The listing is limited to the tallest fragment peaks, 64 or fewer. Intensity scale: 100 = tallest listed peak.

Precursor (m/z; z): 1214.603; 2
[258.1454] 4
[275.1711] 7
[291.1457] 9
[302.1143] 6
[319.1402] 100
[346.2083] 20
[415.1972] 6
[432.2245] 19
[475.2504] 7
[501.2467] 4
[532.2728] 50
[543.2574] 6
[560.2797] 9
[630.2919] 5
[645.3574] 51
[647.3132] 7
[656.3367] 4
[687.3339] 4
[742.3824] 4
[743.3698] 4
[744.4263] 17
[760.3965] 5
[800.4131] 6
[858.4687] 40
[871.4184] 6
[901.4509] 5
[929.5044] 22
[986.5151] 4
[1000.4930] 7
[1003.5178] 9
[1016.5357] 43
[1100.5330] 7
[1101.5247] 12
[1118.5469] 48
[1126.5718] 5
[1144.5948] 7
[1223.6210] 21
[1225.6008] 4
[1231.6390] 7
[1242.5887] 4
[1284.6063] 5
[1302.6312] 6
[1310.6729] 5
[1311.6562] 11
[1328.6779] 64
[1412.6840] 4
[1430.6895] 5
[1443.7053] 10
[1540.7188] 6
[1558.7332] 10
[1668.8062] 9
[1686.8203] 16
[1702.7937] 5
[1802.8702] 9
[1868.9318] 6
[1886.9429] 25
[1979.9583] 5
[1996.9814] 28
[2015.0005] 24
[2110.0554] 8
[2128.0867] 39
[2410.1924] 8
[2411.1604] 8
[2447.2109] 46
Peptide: NGFIQSLKDD[Dehydrated]PSQSANVLGEAQK
Match confidence: speculative, 20%
Close rivals: NGFIQSLKD[Dehydrated]DPSQSANVLGEAQK - speculative, 10%
The peaks do not settle the modification site.
Observed mass: 2427.191 Da
Assigned peaks (first sequence): y2 275.17, y3 346.21, y4 475.25, y5 532.27, y6 645.36, y7 744.43, y8 858.47, y9 929.50, y10 1016.54, y11 1144.59, y12 1231.64, y13 1328.68, y15 1540.72, y16 1668.81, y18 1868.93, y19 1996.98, y20 2110.06, b3 319.14, b4 432.22, b5 560.28, b6 647.31, b7 760.40, b9 1003.52, b10 1100.53, b12 1284.61, b13 1412.68, y2-NH3 258.15, y11-H2O 1126.57, y13-H2O 1310.67, y13-NH3 1311.66, y13-NH3++ 656.34, y19-NH3 1979.96, b3-NH3 302.11, b4-NH3 415.20, b5-NH3 543.26, b6-NH3 630.29, b7-H2O 742.38, b7-NH3 743.37, a3 291.15

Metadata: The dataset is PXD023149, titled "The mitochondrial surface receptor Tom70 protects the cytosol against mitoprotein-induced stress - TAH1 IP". Biological source: Saccharomyces cerevisiae. Experimental condition: material: cell lysate; extract: GFP-Trap immunoprecipitate. Digested with trypsin. MS instrument: Q Exactive HF. The software merged each recognised isotope cluster into one peak at charge 1.